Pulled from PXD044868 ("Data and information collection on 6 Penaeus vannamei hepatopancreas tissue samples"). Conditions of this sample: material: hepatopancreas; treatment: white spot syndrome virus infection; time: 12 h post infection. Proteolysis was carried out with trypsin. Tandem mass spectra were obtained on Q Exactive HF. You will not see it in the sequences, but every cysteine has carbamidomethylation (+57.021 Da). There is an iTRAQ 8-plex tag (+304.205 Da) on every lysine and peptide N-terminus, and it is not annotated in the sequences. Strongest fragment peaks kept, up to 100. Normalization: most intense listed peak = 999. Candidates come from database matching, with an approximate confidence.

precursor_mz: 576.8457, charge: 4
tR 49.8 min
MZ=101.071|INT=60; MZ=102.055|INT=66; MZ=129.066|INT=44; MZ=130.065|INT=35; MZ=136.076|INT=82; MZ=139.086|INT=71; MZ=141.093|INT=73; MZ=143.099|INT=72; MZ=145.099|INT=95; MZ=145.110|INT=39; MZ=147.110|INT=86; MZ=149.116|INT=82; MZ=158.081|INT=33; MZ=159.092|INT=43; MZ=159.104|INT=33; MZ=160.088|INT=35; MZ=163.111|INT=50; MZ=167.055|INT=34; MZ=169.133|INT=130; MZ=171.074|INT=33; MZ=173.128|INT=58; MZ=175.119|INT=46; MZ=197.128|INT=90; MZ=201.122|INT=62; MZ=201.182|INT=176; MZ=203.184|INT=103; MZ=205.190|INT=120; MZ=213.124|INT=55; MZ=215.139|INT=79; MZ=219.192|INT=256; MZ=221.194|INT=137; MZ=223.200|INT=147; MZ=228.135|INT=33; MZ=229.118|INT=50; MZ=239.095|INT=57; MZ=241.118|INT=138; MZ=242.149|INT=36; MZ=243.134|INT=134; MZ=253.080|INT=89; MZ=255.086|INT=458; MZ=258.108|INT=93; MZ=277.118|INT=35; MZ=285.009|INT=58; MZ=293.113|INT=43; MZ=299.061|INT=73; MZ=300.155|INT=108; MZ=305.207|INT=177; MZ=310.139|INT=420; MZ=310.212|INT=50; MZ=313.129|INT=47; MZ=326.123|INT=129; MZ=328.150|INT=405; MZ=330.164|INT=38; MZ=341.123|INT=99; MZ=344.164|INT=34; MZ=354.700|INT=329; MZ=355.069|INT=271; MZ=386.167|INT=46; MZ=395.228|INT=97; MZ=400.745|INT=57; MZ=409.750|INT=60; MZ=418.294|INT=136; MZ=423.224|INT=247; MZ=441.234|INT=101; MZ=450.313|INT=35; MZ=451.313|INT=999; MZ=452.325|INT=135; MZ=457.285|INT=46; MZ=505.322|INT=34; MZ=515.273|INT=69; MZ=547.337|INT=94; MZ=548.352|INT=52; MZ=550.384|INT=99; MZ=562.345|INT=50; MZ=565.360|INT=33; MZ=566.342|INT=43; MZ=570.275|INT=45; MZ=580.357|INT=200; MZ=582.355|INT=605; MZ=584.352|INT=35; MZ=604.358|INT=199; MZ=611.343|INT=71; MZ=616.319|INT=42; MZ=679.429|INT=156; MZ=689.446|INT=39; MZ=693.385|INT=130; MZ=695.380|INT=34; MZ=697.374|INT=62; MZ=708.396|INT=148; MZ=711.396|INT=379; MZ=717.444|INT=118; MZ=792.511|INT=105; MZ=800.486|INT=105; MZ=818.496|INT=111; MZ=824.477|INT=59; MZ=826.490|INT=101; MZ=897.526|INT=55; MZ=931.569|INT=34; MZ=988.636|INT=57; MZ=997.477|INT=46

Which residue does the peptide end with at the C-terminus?
Lysine, i.e. K.

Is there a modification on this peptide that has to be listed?
Modifications to report: none.

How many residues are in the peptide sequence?
Residues: 15.

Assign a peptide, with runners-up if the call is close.
1. LEGLTLQEQPVLVEK (confidence 99%)

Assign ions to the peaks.
y1	451.313
y2	580.357
y3	679.429
y4	792.511
y6	988.636
b1	418.294
b2	547.337
b3	604.358
b4	717.444
b5	818.496
b6	931.569
y2-H2O	562.345
b5-H2O	800.486
a4	689.446
int EGL	300.155
int PVL	310.212
int QEQ	386.167
imm. Q	101.071
imm. E	102.055

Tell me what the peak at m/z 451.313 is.
The peak at m/z 451.313 is y1: the last residue (K), charge 1+.

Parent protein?
Methenyltetrahydrofolate synthase domain-containing protein (C7M84_023786, A0A3R7Q0U0), residues 536 to 550 (not unique: other genes encoding it, 1).

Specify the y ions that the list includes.
y1, y2, y3, y4 and y6.